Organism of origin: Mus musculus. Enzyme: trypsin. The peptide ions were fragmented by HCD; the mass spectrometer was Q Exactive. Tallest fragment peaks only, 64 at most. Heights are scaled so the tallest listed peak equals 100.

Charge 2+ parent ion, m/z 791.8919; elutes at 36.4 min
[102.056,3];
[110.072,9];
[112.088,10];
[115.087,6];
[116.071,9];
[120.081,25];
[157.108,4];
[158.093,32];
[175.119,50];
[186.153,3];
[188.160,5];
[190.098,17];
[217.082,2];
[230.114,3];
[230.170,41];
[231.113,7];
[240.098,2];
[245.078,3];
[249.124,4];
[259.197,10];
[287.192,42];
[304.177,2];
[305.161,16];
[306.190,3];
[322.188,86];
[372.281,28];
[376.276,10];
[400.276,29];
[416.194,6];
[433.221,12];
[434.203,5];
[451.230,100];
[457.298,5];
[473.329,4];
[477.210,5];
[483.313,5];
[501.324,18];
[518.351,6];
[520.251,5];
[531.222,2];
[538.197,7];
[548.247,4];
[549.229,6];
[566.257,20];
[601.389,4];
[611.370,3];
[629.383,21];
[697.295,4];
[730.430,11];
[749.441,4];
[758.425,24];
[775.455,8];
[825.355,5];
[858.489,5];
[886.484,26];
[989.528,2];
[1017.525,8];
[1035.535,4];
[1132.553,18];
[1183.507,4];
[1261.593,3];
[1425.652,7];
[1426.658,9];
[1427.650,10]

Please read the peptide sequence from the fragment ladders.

Precursor at m/z 791.8919 and 2+, hence neutral mass 1581.769 Da.

y ions read from the C-terminal end; the starting point is water plus a proton (19.018):
y1 175.119: +156.101 = R
y2 322.188: +147.069 = F
y3 451.230: +129.042 = E
y4 566.257: +115.027 = perhaps D
y5 697.295: +131.038 = M
y6 825.355: +128.060 = Q
y(n) 1183.507: +358.152 = an open gap
Spacing between the final y ion and MH+: 399.27 = perhaps A + V, or G + L/I, after taking off the terminal +229.16 (order unknown)

b series | from N-terminus | start H+ (1.007):
b1 287.192: +286.185 = G with the terminal +229.16
b2 400.276: +113.084 = L/I
b3 501.324: +101.048 = T
b4 629.383: +128.059 = Q
b5 758.425: +129.042 = E
b6 886.484: +128.059 = Q
b7 1017.525: +131.041 = M
b8 1132.553: +115.028 = perhaps D
b9 1261.593: +129.040 = E
From the last b ion up to MH+ less water: 303.17 = perhaps F + R (order unknown)

What the steps support is (+229.16)-GLTQEQM[115.028 Da]EFR; they leave the rest open. Each L may be isoleucine.

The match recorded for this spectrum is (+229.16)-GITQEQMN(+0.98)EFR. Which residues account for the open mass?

N(+0.98) accounts for the 115.028 gap (calc. 115.027).
The peptide's calculated mass is 1581.766 Da.

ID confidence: very high, 99%
Labelled peaks: imm. E (102.056); imm. R-NH3 (112.088); imm. F (120.081); y1-H2O (157.108); y1-NH3 (158.093); y1 (175.119); int N(+0.98)E-CO (217.082); int TQ (230.114); intact tag (230.170); int N(+0.98)E (245.078); a1 (259.197); b1 (287.192); y2-H2O (304.177); y2-NH3 (305.161); y2 (322.188); a2 (372.281); b2 (400.276); y3-H2O (433.221); y3-NH3 (434.203); y3 (451.230); a3 (473.329); b3-H2O (483.313); b3 (501.324); y4-H2O (548.247); y4-NH3 (549.229); y4 (566.257); a4 (601.389); b4-H2O (611.370); b4 (629.383); y5 (697.295); a5 (730.430); b5 (758.425); y6 (825.355); a6 (858.489); b6 (886.484); a7 (989.528); b7 (1017.525); b8 (1132.553); y9 (1183.507); b9 (1261.593)